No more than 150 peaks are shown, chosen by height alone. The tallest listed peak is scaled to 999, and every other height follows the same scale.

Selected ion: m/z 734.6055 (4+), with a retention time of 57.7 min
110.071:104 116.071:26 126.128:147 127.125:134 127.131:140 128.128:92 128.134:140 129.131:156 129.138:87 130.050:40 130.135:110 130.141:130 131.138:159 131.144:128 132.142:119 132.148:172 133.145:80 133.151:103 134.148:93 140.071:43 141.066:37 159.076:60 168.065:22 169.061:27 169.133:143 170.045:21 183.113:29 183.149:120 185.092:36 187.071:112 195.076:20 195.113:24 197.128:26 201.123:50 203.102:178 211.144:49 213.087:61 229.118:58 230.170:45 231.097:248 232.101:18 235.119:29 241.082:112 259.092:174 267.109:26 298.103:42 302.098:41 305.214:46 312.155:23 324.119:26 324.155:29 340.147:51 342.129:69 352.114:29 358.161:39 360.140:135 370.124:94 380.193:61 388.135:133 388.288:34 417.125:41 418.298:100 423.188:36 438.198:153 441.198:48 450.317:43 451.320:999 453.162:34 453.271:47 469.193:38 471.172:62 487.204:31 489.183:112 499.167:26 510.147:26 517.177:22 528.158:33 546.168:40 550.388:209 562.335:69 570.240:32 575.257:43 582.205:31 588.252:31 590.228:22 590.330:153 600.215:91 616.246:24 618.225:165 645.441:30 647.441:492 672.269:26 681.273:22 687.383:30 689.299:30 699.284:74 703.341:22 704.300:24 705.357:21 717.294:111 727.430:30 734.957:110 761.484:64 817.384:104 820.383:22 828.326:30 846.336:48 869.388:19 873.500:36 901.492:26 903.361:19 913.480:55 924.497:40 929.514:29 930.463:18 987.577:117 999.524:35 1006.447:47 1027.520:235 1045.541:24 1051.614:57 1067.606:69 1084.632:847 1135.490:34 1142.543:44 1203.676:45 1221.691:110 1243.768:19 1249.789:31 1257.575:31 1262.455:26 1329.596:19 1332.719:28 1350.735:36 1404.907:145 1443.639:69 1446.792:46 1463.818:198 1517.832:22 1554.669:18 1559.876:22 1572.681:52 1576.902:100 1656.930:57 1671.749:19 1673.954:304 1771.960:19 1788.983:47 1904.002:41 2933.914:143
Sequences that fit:
1. TEEEEVEGEDDPILEHPPENPVK(tmtpro) (secure, 99%)
PTMs: a TMTpro tag on K23
Share of listed intensity explained: 78%
Cleavages seen: 20 of 22
Source protein: Protein IMPACT (Impact, Q5GFD9)
Location: 130-152
Protein's organism: Rattus norvegicus
Residues whose order the peaks leave open: T1-E2, P18-E19
Peak identities:
110.071	immonium H
126.128	reporter
127.125	reporter
127.131	reporter
128.128	reporter
128.134	reporter
129.131	reporter
129.138	reporter
130.135	reporter
130.141	reporter
131.138	reporter
131.144	reporter
132.142	reporter
132.148	reporter
133.145	reporter
133.151	reporter
134.148	reporter
159.076	int EG-CO
169.061	int EG-H2O
169.133	int PV-CO
183.149	int PI-CO
187.071	int EG
195.113	int PP
197.128	int PV
201.123	int EV-CO
203.102	a2+
211.144	int PI
213.087	b2-H2O+
229.118	int EV
231.097	b2+
232.101	b2+ isotope
235.119	int HP
241.082	int EE-H2O
259.092	int EE
267.109	int EH
302.098	int GED
305.214	intact tag
324.155	int PPE
342.129	b3-H2O+
358.161	int EEV
360.140	b3+
370.124	int EEE-H2O
380.193	int LEH
388.135	int EEE
417.125	int GEDD
438.198	int PPEN
441.198	int DDPI
451.320	y1+
453.271	int PILE
471.172	b4-H2O+
487.204	int EEEV
489.183	b4+
517.177	int EEEE
550.388	y2+
590.228	a5+
590.330	int PILEH
600.215	b5-H2O+
618.225	b5+
647.441	y3+
687.383	int PILEHP
689.299	a6+
699.284	b6-H2O+
717.294	b6+
761.484	y4+
828.326	b7-H2O+
846.336	b7+
873.500	y5-NH3+
903.361	b8+
987.577	y6+
1045.541	y16++
1067.606	y7-NH3+
1084.632	y7+
1203.676	y8-H2O+
1221.691	y8+
1262.455	b11+
1332.719	y9-H2O+
1350.735	y9+
1446.792	y10-NH3+
1463.818	y10+
1559.876	y11-NH3+
1576.902	y11+
1656.930	y12-NH3+
1673.954	y12+
1771.960	y13-NH3+
1788.983	y13+
1904.002	y14+

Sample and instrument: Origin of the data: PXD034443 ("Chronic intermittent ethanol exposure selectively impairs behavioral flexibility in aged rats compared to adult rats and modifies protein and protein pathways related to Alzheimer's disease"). This sample is of Rattus norvegicus origin. The enzyme used for digestion was trypsin. MS instrument: Q Exactive HF.